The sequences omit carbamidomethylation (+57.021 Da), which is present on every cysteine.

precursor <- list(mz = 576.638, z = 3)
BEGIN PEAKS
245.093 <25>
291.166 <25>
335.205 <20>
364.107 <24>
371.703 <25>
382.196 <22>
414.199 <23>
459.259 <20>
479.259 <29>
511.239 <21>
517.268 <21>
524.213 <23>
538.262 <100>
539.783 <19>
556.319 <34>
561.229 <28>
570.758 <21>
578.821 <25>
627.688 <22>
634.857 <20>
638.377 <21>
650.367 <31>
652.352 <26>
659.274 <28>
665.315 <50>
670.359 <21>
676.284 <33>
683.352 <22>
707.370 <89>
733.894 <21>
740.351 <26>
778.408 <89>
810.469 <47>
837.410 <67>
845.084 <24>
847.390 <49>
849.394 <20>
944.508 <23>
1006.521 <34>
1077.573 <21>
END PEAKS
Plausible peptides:
#1 ELHVDLALDAINYNK (confidence 98%)
Mods: none | Bonds covered: 6 of 14 | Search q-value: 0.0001 | Neutral mass: 1726.892 Da
Matched peaks: 538.26: y4; 837.41: y7 +DAI; 479.26: b4; 707.37: b6 +DL; 778.41: b7 +A; 1006.52: b9 +LD; 414.20: internal DAIN

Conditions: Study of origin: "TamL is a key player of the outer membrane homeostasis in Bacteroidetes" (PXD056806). Species of origin: Flavobacterium johnsoniae. Experimental condition: medium: CYE medium. The proteins were cleaved with trypsin. Instrument of acquisition: timsTOF Pro.